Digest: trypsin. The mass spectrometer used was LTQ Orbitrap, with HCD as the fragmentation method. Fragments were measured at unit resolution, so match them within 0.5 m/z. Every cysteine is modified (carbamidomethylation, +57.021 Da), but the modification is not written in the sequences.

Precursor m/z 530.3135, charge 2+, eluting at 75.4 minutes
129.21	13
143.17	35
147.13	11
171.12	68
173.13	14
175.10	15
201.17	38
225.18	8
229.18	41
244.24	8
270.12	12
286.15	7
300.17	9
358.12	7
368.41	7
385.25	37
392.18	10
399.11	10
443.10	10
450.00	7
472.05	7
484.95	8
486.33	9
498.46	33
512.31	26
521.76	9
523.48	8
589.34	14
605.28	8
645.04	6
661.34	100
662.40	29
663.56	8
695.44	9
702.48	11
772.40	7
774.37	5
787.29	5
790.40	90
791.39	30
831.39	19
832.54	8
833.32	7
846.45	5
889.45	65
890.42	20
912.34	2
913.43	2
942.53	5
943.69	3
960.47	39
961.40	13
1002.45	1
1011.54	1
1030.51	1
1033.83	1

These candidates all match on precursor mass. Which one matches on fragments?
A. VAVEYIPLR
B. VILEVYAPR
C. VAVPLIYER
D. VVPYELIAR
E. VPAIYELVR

A (VAVEYIPLR).

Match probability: 99%
Fragment matches: y1 = 175.10, y3 = 385.25, y4 = 498.46, y5 = 661.34, y6 = 790.40, y7 = 889.45, y8 = 960.47, b2 = 171.12, b3 = 270.12, b4 = 399.11, y8-H2O = 942.53, a2 = 143.17, y5+i = 662.40, y6+i = 791.39, y7+i = 890.42, y8-H2O+i = 943.69, y8+i = 961.40